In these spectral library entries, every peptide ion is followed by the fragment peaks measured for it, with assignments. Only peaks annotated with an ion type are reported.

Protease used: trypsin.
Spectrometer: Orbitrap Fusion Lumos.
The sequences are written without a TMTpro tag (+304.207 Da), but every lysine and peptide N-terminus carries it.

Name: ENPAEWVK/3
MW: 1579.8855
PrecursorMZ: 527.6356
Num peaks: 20
159.091 33 imm W
298.139 3 internal PAE
305.214 4 cleaved tag
360.223 3 y3-NH3++
433.255 1 y4++
434.256 12 b1
451.319 66 y1
520.305 4 a2
548.298 100 b2
550.387 35 y2
645.348 4 b3
688.395 4 a4
699.358 1 b4-NH3
716.388 16 b4
736.464 11 y3
817.436 6 a5
845.430 46 b5
847.497 1 y4-H2O
865.506 9 y4
1031.511 2 b6
Confidence: 99%